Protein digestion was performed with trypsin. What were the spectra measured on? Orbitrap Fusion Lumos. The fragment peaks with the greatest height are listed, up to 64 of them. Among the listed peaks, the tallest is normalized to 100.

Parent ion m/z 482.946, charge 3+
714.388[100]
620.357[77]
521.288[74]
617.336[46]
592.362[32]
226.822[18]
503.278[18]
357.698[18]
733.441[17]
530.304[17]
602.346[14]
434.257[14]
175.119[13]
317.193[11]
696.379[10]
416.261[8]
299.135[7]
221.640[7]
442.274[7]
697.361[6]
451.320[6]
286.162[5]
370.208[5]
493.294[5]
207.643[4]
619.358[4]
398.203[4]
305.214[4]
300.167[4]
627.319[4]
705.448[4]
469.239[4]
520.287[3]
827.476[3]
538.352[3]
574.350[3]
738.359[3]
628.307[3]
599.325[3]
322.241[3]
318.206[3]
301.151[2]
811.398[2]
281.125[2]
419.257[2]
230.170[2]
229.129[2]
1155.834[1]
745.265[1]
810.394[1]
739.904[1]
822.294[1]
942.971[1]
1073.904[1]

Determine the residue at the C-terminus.
Arginine, i.e. R.

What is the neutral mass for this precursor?
It is 1445.816 Da, since (m/z − 1.00728) × 3 gives that value.

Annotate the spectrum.
175.119	y(1) +R
317.193	y(3) +AA
416.261	y(4) +V
530.304	y(5) +N
617.336	y(6) +S
714.388	y(7) +P
357.698	y(7) 2+
827.476	y(8) +L
434.257	b(1) +(tmtpro)-E
521.288	b(2) +S
620.357	b(3) +V
733.441	b(4) +L
229.129	y(2)-NH3
300.167	y(3)-NH3
599.325	y(6)-H2O
696.379	y(7)-H2O
697.361	y(7)-NH3
503.278	b(2)-H2O
602.346	b(3)-H2O
493.294	a(2)
592.362	a(3)
705.448	a(4)
281.125	int. PSN-H2O
299.135	int. PSN
301.151	int. SNV
398.203	int. PSNV
469.239	int. PSNVA
305.214	whole tag

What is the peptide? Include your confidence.
(tmtpro)-ESVLPSNVAAR [99%]